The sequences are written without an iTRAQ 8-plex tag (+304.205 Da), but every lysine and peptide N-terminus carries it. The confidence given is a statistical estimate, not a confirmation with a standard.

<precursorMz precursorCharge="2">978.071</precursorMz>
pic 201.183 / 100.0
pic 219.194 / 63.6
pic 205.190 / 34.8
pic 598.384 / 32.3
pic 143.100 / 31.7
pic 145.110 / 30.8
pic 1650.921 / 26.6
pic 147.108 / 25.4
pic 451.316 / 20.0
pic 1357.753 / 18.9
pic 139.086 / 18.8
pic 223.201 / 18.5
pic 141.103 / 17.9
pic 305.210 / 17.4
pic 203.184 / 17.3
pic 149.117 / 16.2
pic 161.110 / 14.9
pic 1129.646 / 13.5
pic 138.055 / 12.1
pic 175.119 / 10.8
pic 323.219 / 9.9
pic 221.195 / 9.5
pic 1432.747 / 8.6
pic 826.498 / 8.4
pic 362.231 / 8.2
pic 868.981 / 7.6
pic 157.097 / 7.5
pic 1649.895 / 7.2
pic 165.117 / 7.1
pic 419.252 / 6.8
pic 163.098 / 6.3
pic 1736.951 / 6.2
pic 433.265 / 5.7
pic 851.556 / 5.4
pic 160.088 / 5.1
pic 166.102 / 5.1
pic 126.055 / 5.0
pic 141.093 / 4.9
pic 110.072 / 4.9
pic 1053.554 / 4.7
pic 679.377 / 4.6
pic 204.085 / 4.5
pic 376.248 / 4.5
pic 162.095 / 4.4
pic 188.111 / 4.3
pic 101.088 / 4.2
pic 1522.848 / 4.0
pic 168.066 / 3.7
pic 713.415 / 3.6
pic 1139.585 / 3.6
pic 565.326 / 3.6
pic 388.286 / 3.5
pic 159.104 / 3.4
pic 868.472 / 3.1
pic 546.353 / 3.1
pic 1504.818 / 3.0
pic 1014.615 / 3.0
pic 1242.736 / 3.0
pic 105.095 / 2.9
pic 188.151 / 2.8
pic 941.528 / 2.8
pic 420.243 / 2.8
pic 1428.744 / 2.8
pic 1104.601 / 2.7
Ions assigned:
451.316 y1
598.384 y2
713.415 y3
826.498 y4
941.528 y5
1104.601 y6
362.231 b1
419.252 b2
851.556 b3
1014.615 b4
1129.646 b5
565.326 b5 2+
1242.736 b6
1357.753 b7
679.377 b7 2+
1504.818 b8
305.210 cleaved tag
Peptide matches:
1) GGKYDLDFK: 99%
Elemental formula: C69[13C]21H143N20[15N]3O24
Backbone bonds with an ion: 8 of 8
Measured neutral mass: 1954.127 Da
Residues the ladder does not order: none

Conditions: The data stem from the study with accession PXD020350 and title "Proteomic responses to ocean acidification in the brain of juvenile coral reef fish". The sample is from Acanthochromis polyacanthus. Recorded for this sample: material: whole brain; time: juvenile, 5 weeks old; extract: protein, tryptic peptides, SCX fractionated; mixed channels: control and elevated CO2 (short-term, long-term, inter-generational) for sensitive and tolerant parental phenotypes. Protease used: trypsin. Instrument: Q Exactive HF.